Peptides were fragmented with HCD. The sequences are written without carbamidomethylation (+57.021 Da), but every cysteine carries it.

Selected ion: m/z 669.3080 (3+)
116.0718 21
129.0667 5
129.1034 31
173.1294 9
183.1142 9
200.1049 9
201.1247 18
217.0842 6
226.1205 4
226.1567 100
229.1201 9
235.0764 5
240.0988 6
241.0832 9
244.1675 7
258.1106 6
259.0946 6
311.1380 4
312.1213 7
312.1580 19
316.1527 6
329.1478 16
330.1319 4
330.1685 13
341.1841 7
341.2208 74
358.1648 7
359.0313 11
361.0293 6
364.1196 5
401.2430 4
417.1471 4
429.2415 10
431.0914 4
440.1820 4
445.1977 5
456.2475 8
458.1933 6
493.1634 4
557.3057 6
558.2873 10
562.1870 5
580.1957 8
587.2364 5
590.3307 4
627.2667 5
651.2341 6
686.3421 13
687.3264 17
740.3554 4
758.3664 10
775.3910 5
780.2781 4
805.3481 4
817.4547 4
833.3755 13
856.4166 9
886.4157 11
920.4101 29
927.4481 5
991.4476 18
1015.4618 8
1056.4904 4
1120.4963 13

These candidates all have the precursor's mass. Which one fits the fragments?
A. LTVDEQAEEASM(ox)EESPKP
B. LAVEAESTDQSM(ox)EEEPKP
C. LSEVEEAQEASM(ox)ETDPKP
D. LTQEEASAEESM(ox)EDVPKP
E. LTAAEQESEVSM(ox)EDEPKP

(C)
Per candidate, the matched b and y ions number 12 for A, 3 for B, 17 for C, 3 for D and 3 for E.

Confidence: 99%
Annotated peaks:
116.0718 → y1
244.1675 → y2
341.2208 → y3
456.2475 → y4
557.3057 → y5
686.3421 → y6
833.3755 → y7
920.4101 → y8
991.4476 → y9
1120.4963 → y10
201.1247 → b2
330.1685 → b3
429.2415 → b4
558.2873 → b5
687.3264 → b6
758.3664 → b7
886.4157 → b8
1015.4618 → b9
226.1567 → y2-18
856.4166 → y8-64
927.4481 → y9-64
1056.4904 → y10-64
183.1142 → b2-18
312.1580 → b3-18
740.3554 → b7-18
173.1294 → a2
401.2430 → a4
200.1049 → int(AQ)
217.0842 → int(SE)
229.1201 → int(EV)
235.0764 → int(SM(ox))
240.0988 → int(QE-18)
241.0832 → int(EE-18)
258.1106 → int(QE)
259.0946 → int(EE)
311.1380 → int(EAQ-18)
312.1213 → int(EEA-18)
316.1527 → int(SEV)
329.1478 → int(EAQ)
330.1319 → int(EEA)
341.1841 → int(DPK)
358.1648 → int(EVE)
364.1196 → int(SM(ox)E)
445.1977 → int(SEVE)
458.1933 → int(EEAQ)
493.1634 → int(M(ox)ETD)